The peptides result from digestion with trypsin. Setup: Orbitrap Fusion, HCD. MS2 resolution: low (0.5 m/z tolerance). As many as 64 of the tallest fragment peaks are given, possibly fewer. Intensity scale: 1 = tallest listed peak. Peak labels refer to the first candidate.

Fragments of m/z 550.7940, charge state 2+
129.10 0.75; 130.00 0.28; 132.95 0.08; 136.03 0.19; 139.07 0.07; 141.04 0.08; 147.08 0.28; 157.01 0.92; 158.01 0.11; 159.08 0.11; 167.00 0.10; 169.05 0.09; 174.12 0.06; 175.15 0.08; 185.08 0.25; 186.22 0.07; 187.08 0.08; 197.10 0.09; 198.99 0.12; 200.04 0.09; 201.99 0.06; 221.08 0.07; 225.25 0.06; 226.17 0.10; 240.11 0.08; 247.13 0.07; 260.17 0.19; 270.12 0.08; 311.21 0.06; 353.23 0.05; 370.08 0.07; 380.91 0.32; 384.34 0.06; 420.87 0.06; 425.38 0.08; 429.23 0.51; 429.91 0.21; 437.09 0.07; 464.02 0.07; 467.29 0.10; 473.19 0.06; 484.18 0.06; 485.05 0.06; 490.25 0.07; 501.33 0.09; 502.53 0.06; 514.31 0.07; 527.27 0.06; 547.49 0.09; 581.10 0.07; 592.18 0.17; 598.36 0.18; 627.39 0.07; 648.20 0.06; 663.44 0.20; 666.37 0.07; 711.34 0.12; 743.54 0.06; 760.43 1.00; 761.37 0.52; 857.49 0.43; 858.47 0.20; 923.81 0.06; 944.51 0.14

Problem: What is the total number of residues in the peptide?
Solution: The peptide has 11 residues.

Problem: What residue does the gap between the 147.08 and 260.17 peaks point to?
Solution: Subtraction gives 113.09, which matches the residue mass of leucine or isoleucine (L/I) (113.08).

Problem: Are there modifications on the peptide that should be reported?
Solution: No modification to report.

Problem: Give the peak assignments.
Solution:
147.08	y1
260.17	y2
592.18	y5
663.44	y6
760.43	y7
380.91	y7^2
857.49	y8
429.23	y8^2
944.51	y9
157.01	b2
139.07	b2-H2O
226.17	b3-H2O
129.10	a2
761.37	y7 M+1
858.47	y8 M+1

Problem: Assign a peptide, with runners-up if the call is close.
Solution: GVSPPASNMLK (prob. 99%)

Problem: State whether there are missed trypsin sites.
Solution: None were missed.

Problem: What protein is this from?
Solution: Cysteine rich secretory protein 1 (CRISP1, A0A8D0S0L0), residues 54 to 64.